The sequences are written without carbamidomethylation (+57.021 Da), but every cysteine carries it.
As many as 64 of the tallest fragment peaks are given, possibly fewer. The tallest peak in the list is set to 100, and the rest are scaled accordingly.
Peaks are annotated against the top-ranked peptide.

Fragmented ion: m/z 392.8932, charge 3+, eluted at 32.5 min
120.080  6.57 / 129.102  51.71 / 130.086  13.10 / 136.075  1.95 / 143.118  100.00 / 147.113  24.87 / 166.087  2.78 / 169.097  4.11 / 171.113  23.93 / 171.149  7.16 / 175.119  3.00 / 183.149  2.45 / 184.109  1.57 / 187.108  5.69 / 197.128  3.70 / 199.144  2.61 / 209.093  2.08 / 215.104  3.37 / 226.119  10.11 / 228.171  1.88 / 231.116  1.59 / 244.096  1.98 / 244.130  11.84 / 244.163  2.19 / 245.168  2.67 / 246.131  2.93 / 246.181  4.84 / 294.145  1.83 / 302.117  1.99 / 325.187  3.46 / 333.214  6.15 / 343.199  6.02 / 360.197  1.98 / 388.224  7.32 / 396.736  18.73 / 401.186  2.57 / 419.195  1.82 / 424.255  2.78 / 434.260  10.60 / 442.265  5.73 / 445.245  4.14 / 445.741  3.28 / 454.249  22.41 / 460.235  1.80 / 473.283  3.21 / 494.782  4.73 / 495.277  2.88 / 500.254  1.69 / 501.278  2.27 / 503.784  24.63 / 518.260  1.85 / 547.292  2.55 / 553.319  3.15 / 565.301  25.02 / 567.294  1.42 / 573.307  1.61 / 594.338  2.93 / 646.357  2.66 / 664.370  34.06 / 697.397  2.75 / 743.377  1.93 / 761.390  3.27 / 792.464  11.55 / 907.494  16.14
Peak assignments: 129.10 is y_1-H2O, 130.09 is y_1-NH3, 143.12 is a_2, 147.11 is y_1, 169.10 is internal-SV-H2O, 171.11 is b_2, 171.15 is internal-VV-CO, 187.11 is internal-SV, 199.14 is internal-VV, 215.10 is internal-VD, 228.17 is y_2-H2O, 231.12 is internal-VM, 244.13 is internal-DK, 246.18 is y_2, 333.21 is y_3, 343.20 is internal-VDK, 388.22 is y_7-NH3^2, 396.74 is y_7^2, 419.20 is internal-VMTS, 434.26 is y_4, 442.27 is internal-VVDK, 445.25 is y_8-H2O^2, 445.74 is y_8-NH3^2, 454.25 is y_8^2, 494.78 is y_9-H2O^2, 503.78 is y_9^2, 547.29 is y_5-H2O, 553.32 is y_10^2, 565.30 is y_5, 646.36 is y_6-H2O, 664.37 is y_6, 792.46 is y_7, 907.49 is y_8
Proposed sequence: AVVDKVMTSVK
Confidence: 0.99
Mods: none
Mass error: -0.5 ppm
Explained intensity: 84%
Backbone bonds with an ion: 10 of 10
From protein: Complement component C9 (A0A8C4F532)
Position in protein: 472-482
Organism: Dicentrarchus labrax
Observed mass: 1175.658 Da
Residues the ladder does not order: none

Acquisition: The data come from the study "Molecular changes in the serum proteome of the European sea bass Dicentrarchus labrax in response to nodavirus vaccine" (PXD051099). Species: Dicentrarchus labrax. Recorded for this sample: material: blood serum. The peptides result from digestion with trypsin. MS instrument: Orbitrap Exploris 480.